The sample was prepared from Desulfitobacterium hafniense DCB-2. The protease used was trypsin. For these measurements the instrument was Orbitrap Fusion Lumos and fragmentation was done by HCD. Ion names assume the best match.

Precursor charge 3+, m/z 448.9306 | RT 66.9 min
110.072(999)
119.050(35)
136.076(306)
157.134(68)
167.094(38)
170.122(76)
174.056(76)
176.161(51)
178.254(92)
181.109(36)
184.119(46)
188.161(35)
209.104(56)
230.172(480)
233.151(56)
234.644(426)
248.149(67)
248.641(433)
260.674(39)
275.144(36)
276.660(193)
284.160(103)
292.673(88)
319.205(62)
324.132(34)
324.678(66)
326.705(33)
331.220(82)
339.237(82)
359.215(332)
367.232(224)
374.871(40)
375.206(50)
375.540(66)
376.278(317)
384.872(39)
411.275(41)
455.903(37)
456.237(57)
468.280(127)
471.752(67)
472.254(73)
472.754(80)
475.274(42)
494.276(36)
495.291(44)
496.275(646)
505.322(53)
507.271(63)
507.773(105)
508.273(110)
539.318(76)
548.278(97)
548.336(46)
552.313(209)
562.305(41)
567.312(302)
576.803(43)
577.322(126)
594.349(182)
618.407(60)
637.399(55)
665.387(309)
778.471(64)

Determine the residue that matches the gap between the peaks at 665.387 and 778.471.
The residue matching the gap of 113.084 is leucine or isoleucine (L/I), residue mass 113.084.

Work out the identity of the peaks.
y1 +K(tmt) 376.278, y2 +W(diox) 594.349, y3 +A 665.387, y4 +L 778.471, b1 +(tmt)-E 359.215, b2 +H 496.275, b2++ 248.641, b3 +A 567.312, b3++ 284.160, y2-NH3 577.322, a1 331.220, a2 468.280, a3 539.318, internal HA-CO 181.109, internal HA 209.104, immonium H 110.072, whole tag 230.172

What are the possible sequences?
(tmt)-EHALAW(diox)K(tmt)
ID confidence: strong
Competing matches: -